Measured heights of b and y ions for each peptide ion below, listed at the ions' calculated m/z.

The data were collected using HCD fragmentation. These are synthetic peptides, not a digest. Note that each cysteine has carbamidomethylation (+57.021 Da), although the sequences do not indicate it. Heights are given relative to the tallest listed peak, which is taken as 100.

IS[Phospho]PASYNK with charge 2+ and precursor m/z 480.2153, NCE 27
147.113	24	y1
256.129	2	y4++
261.156	12	y2
281.090	44	b2
340.174	31	y6++
424.219	11	y3
511.251	28	y4
582.288	33	y5
679.341	100	y6
846.339	14	y7

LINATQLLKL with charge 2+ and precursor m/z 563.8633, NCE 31
227.175	100	b2
260.197	18	y2
341.218	10	b3
373.281	5	y3
412.255	2	b4
486.365	4	y4
507.321	1	y9++
614.424	3	y5
641.362	11	b6
715.471	11	y6
754.446	3	b7
786.508	12	y7
867.530	2	b8
900.551	73	y8
1013.635	5	y9

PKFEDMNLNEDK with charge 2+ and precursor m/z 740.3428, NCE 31
147.113	15	y1
226.155	59	b2
262.140	23	y2
373.223	22	b3
391.182	8	y3
502.266	7	b4
505.225	25	y4
617.293	12	b5
618.309	15	y5
691.816	40	y11++
732.352	23	y6
748.333	6	b6
862.376	7	b7
863.393	26	y7
975.460	9	b8
978.420	26	y8
1107.462	32	y9
1218.546	7	b10
1254.531	100	y10
1333.573	2	b11
1382.626	2	y11

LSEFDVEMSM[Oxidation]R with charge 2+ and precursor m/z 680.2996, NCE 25
175.119	8	y1
201.123	28	b2
322.154	6	y2
330.166	26	b3
384.673	1	y6++
409.186	35	y3
477.234	12	b4
515.720	10	y8++
540.227	46	y4
580.242	13	y9++
592.261	19	b5
623.758	10	y10++
669.269	100	y5
691.330	12	b6
768.338	46	y6
820.372	10	b7
883.365	79	y7
951.413	4	b8
1030.433	70	y8
1159.476	30	y9
1246.508	20	y10

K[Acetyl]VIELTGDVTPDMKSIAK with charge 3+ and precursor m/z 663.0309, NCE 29
147.113	16	y1
218.150	9	y2
270.181	59	b2
339.204	3	y6++
363.723	4	b6++
383.265	16	b3
418.266	7	y4
445.244	52	y8++
495.768	15	y9++
512.308	14	b4
549.806	5	b10++
625.392	12	b5
631.326	5	y12++
677.401	14	y6
681.850	32	y13++
726.440	3	b6
738.392	26	y14++
785.413	4	b14++
792.428	10	y7
802.914	32	y15++
859.456	77	y16++
889.481	100	y8
898.488	35	b8
908.990	5	y17++
990.529	36	y9
1089.597	14	y10
1261.646	18	y12
1362.693	13	y13

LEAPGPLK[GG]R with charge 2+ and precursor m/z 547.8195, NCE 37
175.119	12	y1
243.134	70	b2
314.171	4	b3
314.200	22	y4++
342.711	8	y5++
391.238	97	y6++
417.257	6	y2
426.756	7	y7++
530.341	6	y3
627.394	35	y4
678.382	1	b7
684.415	77	y5
781.468	100	y6
852.505	33	y7
981.548	6	y8